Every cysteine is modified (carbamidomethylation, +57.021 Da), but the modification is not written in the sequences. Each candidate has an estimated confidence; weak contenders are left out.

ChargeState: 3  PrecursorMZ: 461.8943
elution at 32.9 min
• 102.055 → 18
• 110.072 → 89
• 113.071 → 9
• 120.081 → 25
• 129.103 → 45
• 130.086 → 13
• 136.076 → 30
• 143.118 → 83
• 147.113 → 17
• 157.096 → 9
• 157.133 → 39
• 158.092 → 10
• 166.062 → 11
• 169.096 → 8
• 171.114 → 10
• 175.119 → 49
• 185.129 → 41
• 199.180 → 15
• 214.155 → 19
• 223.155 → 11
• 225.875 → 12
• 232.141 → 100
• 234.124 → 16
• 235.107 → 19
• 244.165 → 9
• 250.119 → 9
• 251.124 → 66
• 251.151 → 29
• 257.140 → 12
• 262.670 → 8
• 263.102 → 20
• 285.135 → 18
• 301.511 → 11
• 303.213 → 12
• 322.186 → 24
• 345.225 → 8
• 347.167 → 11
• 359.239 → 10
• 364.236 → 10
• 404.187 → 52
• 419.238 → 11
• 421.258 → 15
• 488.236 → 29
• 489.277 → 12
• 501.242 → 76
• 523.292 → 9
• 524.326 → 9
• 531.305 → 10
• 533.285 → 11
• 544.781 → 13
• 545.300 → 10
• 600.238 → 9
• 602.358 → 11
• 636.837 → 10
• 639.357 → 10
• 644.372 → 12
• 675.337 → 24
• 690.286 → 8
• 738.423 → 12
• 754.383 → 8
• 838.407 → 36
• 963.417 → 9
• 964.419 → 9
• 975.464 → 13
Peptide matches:
#1 VAIHFEGEPGDGR, 0.99
Modifications: none
Precursor mass error: +2.3 ppm
Bonds covered: 8 of 12
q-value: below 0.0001
Organism: Streptomyces peucetius
Stretches of unproven order: V1-A2, I3-H4, F5-G7
Annotated peaks:
y2: 232.141
imm H: 110.072
a2: 143.118
y5: 501.242
y5++: 251.124
y4: 404.187
y1: 175.119
int. AI: 185.129
int. AI-CO: 157.133
int. IH: 251.151
imm F: 120.081
int. AIH: 322.186
int. HF: 285.135
imm E: 102.055
b4: 421.258
int. HF-CO: 257.140
y3: 347.167
int. IH-CO: 223.155
y1-NH3: 158.092
b2: 171.114
y9 isotope: 964.419
y9: 963.417
b7: 754.383

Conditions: Source species: Streptomyces peucetius subsp. caesius. Cleavage enzyme: trypsin. Instrument used: Q Exactive HF. Fragmentation used: HCD.